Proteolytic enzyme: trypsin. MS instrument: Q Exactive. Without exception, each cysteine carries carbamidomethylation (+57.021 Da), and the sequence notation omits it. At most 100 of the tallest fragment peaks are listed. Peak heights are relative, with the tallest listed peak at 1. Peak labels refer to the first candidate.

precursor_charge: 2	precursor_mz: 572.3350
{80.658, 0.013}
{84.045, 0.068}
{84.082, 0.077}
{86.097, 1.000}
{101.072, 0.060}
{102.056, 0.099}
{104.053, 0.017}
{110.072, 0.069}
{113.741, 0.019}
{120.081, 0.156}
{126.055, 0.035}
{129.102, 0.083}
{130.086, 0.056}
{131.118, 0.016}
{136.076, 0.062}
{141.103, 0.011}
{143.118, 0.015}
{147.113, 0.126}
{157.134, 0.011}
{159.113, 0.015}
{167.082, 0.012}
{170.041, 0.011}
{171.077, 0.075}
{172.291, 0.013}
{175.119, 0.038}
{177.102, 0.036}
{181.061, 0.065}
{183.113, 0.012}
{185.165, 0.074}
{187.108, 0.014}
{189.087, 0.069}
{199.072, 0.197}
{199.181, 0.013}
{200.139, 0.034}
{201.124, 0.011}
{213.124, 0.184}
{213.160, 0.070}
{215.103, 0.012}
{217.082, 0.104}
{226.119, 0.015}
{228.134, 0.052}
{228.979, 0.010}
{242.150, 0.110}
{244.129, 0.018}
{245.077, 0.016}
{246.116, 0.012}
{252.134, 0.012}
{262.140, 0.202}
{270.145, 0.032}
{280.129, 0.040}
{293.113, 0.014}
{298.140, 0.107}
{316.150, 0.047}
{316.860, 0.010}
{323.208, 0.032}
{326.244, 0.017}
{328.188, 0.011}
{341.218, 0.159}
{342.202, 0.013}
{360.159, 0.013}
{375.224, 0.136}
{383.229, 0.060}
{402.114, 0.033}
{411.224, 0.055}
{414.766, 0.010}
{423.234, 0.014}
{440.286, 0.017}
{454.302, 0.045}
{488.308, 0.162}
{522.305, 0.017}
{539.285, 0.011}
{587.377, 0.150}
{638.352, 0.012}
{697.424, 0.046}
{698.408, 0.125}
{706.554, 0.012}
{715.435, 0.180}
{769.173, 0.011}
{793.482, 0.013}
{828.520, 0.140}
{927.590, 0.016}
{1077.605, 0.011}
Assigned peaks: y1 +K 147.11, y2 +D 262.14, y3 +I 375.22, y4 +L 488.31, y5 +V 587.38, y6 +Q 715.44, y7 +I 828.52, y7²⁺ 414.77, y8 +V 927.59, b2 +ES 217.08, b3 +V 316.15, y1-H2O 129.10, y1-NH3 130.09, y2-H2O 244.13, y6-H2O 697.42, y6-NH3 698.41, b2-H2O 199.07, b3-H2O 298.14, b4-H2O 411.22, b5-H2O 539.29, b6-H2O 638.35, a1 102.06, a2 189.09, int SV-CO 159.11, int VI-CO 185.17, int SV 187.11, int QV-CO 200.14, int VI 213.16, int QV 228.13, int IQ 242.15, int VLI 326.24, int VIQ 341.22, int LID 342.20, int VIQV 440.29, int IQVL 454.30, imm. E-H2O 84.05, imm. K-NH3 84.08, imm. L/I 86.10, imm. Q 101.07
Peptide: ESVIQVLIDK (prob. 0.99)
Modified residues: none; Elemental formula: C51H90N12O17; Theoretical neutral mass: 1142.6547 Da; Explained intensity: 75%; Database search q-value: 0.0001; Precursor neutral mass: 1142.655 Da; Order not fixed by the main ion series: E1-S2